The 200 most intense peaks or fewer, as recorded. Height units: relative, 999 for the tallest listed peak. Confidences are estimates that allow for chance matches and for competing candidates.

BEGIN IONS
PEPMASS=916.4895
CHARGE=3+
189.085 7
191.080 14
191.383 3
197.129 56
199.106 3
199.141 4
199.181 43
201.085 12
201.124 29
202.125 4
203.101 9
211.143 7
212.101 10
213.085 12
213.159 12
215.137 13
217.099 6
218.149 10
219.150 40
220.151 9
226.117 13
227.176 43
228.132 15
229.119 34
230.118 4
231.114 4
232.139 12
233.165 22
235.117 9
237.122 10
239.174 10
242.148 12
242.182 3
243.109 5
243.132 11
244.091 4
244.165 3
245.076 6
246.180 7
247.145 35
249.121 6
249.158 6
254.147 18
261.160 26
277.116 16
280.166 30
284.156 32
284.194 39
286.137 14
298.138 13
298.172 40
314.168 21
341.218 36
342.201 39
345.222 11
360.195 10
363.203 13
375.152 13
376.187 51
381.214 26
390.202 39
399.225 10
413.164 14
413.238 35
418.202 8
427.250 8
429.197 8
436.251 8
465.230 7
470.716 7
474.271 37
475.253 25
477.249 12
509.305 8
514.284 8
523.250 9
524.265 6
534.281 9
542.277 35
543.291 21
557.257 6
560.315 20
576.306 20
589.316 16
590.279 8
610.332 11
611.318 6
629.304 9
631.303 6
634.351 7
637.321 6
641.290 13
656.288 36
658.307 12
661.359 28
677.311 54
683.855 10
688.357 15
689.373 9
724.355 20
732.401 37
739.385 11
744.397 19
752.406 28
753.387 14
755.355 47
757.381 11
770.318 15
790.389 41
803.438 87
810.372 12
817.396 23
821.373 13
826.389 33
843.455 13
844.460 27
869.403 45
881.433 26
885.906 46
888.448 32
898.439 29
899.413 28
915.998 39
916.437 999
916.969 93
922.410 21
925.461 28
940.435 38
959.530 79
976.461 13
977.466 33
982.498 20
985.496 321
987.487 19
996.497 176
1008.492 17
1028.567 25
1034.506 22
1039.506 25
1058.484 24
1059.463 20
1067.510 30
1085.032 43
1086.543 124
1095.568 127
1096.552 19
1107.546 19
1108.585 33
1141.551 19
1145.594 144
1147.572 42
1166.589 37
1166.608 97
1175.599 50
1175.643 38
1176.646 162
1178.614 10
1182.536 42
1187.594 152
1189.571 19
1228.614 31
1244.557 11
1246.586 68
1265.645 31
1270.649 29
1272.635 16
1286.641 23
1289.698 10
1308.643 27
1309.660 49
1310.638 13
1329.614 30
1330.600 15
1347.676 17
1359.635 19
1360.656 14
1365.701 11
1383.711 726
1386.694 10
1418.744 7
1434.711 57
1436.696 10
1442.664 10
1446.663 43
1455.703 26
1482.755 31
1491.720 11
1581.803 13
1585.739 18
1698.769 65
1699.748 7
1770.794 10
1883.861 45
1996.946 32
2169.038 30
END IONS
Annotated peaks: 199.181 -> a2 | 227.176 -> b2 | 298.138 -> internal PAE | 341.218 -> b3 | 345.222 -> y3 | 399.225 -> internal PVTT | 474.271 -> y4 | 509.305 -> b5 | 656.288 -> internal PATEEQ | 683.855 -> y13-NH3++ | 688.357 -> y6 | 817.396 -> y7 | 888.448 -> y8 | 985.496 -> y9 | 996.497 -> b9 | 1086.543 -> y10 | 1095.568 -> b10 | 1166.608 -> b11 | 1187.594 -> y11 | 1286.641 -> y12 | 1365.701 -> y13-H2O | 1383.711 -> y13
Candidate: IINPATEEQVAVVPVTTPAEVDEAVR (confidence 99%)
Mods: none
Calculated monoisotopic mass: 2746.4389 Da
Explained intensity: 29%
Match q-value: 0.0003
Species: Streptomyces rimosus
Neutral mass: 2746.447 Da
Residues the ladder does not order: P4-A5, T6-Q9, V21-D22, A24-R26

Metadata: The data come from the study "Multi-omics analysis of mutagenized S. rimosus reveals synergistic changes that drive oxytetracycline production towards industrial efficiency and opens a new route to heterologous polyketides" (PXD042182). Organism of origin: Streptomyces rimosus subsp. rimosus. Sample conditions: material: cells. The peptides come from proteins digested with trypsin. The instrument used was Q Exactive HF. The software merged each recognised isotope cluster into one peak at charge 1.